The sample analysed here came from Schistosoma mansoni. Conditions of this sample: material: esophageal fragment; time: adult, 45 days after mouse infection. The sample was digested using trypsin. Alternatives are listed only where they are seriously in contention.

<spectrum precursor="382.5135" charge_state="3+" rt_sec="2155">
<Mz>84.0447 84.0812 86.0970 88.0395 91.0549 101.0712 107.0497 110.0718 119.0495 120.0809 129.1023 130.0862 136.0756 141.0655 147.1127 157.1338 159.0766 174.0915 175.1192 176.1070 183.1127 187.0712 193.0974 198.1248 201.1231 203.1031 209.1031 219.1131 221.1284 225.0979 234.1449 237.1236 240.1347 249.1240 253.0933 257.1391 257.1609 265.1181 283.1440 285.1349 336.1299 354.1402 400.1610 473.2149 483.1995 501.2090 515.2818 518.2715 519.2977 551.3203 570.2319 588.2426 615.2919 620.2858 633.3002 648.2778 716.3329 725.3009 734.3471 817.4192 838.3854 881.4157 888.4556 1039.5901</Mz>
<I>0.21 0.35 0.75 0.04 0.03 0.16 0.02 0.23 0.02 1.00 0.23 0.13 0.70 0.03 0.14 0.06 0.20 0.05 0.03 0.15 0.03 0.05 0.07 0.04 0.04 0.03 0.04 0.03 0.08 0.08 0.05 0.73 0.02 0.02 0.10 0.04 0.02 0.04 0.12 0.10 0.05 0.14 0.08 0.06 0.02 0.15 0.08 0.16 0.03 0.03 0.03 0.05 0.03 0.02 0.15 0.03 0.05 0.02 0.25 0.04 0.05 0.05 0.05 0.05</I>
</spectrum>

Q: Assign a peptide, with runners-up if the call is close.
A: TYFTDHFSK
Reliability: 99%
Runners-up: n/a

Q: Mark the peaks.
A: {"immonium F": 120.0809, "a2": 237.1236, "immonium Y": 136.0756, "immonium K-NH3": 84.0812, "y6": 734.3471, "immonium H": 110.0718, "y1-H2O": 129.1023, "y4": 518.2715, "y5": 633.3002, "int FTDH": 501.2090, "y1": 147.1127, "int TDH": 354.1402, "y1-NH3": 130.0862, "int HF": 285.1349, "int DH": 253.0933, "int FT-CO": 221.1284, "int DHF": 400.1610, "int DH-CO": 225.0979, "y2": 234.1449, "y7": 881.4157, "y6-H2O": 716.3329, "int TDH-H2O": 336.1299, "b2": 265.1181, "immonium D": 88.0395, "int HF-CO": 257.1391, "y5-H2O": 615.2919, "int FT": 249.1240}

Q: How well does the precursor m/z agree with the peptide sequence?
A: The m/z calculates to 382.5136, so the error is -0.2 ppm.